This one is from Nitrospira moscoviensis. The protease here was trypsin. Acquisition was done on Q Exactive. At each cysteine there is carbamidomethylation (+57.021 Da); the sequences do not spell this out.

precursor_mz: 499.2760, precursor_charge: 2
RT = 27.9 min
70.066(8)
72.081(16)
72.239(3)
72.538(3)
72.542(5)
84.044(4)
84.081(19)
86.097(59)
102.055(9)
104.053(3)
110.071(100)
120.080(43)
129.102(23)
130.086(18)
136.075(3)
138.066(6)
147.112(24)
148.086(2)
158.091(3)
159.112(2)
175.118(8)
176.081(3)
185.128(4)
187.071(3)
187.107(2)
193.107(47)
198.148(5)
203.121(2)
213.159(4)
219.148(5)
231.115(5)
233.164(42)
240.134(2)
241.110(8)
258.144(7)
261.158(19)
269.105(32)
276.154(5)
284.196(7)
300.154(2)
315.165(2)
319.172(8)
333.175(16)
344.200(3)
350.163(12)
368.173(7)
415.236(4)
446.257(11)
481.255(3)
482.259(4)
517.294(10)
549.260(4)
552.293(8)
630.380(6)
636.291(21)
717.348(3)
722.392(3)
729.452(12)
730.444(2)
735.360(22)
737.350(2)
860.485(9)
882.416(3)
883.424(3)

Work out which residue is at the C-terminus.
Lysine, K.

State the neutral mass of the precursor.
Computed: 996.537 Da. Method: (m/z − 1.00728) × 2.

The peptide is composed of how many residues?
9 amino acid residues.

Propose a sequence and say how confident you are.
HMVIALGEK
Confidence in the match: high
Alternatives: none

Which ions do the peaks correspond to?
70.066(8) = ?
72.081(16) = immonium V
72.239(3) = ?
72.538(3) = ?
72.542(5) = ?
84.044(4) = immonium E-H2O
84.081(19) = immonium K-NH3
86.097(59) = immonium L/I
102.055(9) = immonium E
104.053(3) = immonium M
110.071(100) = immonium H
120.080(43) = ?
129.102(23) = y1-H2O
130.086(18) = y1-NH3
136.075(3) = ?
138.066(6) = ?
147.112(24) = y1
148.086(2) = ?
158.091(3) = ?
159.112(2) = ?
175.118(8) = ?
176.081(3) = ?
185.128(4) = int IA
187.071(3) = int GE
187.107(2) = ?
193.107(47) = ?
198.148(5) = ?
203.121(2) = int MV-CO
213.159(4) = int VI
219.148(5) = ?
231.115(5) = int MV
233.164(42) = ?
240.134(2) = ?
241.110(8) = a2
258.144(7) = y2-H2O
261.158(19) = ?
269.105(32) = b2
276.154(5) = y2
284.196(7) = int VIA
300.154(2) = int LGE
315.165(2) = y3-H2O
319.172(8) = ?
333.175(16) = y3
344.200(3) = int MVI
350.163(12) = b3-H2O
368.173(7) = b3
415.236(4) = int MVIA
446.257(11) = y4
481.255(3) = b4
482.259(4) = ?
517.294(10) = y5
549.260(4) = ?
552.293(8) = b5
630.380(6) = y6
636.291(21) = ?
717.348(3) = ?
722.392(3) = b7
729.452(12) = y7
730.444(2) = ?
735.360(22) = ?
737.350(2) = ?
860.485(9) = y8
882.416(3) = ?
883.424(3) = ?
Further peaks fit a co-eluting peptide: LFVSTEGSR/2 at m/z 498.26, with 175.12 is y1, 261.16 is b2, 319.17 is y3, 549.26 is y5, 636.29 is y6, 735.36 is y7